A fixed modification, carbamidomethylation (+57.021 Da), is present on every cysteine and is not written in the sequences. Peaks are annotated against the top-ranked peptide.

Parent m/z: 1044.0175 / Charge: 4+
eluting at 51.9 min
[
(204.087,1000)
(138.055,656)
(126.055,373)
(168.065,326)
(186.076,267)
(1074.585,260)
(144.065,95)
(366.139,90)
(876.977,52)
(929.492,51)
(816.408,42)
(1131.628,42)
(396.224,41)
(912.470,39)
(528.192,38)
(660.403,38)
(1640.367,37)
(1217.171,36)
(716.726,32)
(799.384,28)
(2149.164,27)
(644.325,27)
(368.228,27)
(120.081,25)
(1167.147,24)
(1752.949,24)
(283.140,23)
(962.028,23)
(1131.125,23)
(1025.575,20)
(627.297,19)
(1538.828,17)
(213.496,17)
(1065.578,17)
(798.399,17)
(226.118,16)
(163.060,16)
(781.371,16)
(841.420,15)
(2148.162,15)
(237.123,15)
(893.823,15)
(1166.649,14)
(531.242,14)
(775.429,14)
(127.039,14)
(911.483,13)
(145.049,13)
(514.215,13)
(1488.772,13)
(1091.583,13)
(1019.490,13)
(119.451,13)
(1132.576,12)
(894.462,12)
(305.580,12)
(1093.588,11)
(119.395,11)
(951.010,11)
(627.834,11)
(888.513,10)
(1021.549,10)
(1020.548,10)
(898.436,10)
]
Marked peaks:
y6+ 660.403
y7+ +D 775.429
y8+ +L 888.513
y9+ +H 1025.575
y16+ 1752.949
y16++ 876.977
y18++ +GL 962.028
y20+ +PQ 2148.162
y20++ 1074.585
y20+++ 716.726
y21++ +I 1131.125
y22++ +A 1166.649
y23++ +T 1217.171
b5+ 531.242
b6+ +I 644.325
b8+ +TA 816.408
b9+ +I 929.492
y20-H2O++ 1065.578
b5-NH3+ 514.215
b6-NH3+ 627.297
b8-H2O+ 798.399
b8-NH3+ 799.384
b9-H2O+ 911.483
b9-NH3+ 912.470
ox HexNAc fragment 138.055
ox HexNAc fragment 144.065
ox HexNAc-2H2O 168.065
ox HexNAc-H2O 186.076
ox HexNAc 204.087
ox HexHexNAc 366.139
ox Hex2HexNAc 528.192
Y0++ 1538.828
Y1++ 1640.367
internal-PQ 226.118
internal-PQG 283.140
internal-IPQG 396.224
y21++ isotope 1131.628
y22++ isotope 1167.147
y20+ isotope 2149.164
First choice: ISDTN(+1095.40)ITAIPQGLPTSLTEVHLDGNKITK with an M+1 precursor (fairly high, 90%)
Modified residues: an N-glycan of composition HexNAc3Hex3 on N5; Molecular formula: C176H295N39O76; Monoisotopic mass: 4171.0418 Da; Share of listed intensity explained: 83%; Bond coverage: 11 of 28; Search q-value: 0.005; Source protein: Decorin (Dcn, P28654); Protein's organism: Mus musculus; Order taken from the database: I1-N5, P10-Q11, G12-L13, P14-V20, G24-K29

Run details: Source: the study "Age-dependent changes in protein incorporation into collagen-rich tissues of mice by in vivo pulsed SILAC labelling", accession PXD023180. The sample material stems from Mus musculus. Conditions of this sample: treatment: pulsed SILAC heavy lysine diet. Peptides were produced with trypsin as the protease. Spectra were acquired by HCD fragmentation.